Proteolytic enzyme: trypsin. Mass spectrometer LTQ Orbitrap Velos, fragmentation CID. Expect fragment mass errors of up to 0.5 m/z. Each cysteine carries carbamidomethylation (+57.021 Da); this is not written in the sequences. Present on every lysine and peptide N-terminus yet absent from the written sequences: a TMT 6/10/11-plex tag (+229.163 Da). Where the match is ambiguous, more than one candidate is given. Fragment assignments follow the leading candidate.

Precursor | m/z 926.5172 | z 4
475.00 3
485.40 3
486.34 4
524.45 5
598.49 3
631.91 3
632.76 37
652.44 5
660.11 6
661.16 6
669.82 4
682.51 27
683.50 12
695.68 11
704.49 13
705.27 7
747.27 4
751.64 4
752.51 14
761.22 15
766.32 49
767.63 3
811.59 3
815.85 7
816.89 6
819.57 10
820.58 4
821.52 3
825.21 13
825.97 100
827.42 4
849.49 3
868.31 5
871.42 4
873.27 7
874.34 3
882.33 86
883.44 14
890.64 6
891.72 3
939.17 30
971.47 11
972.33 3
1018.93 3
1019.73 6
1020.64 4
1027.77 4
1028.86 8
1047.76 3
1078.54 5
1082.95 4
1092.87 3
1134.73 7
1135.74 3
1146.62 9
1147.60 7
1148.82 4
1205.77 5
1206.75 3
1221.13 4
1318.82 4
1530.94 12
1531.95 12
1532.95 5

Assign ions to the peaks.
b12^2 (882.33), y21^3 or y14^2 (766.32), b7^2 (632.76), y6 (682.51), b10^2 (761.22), b9^2 (704.49), y14 (1530.94), y14 iso1 (1531.95), y6 iso1 (683.50), y18^2 (971.47), b9-H2O^2 (695.68), y7 (819.57), b15-H2O^2 (1028.86), y10 (1134.73), y8 (890.64), y11 (1205.77), b5^2 (524.45), y19^2 (1027.77), y4 (486.34), y7 iso1 (820.58), y12 (1318.82), y8 iso1 (891.72), b3 (849.49), b4^2 (475.00), y11 iso1 (1206.75), b5 (1047.76)

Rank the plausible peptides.
DKFVVTDGSLELLPTVPDLADEAHPVTLPR
Match confidence: confident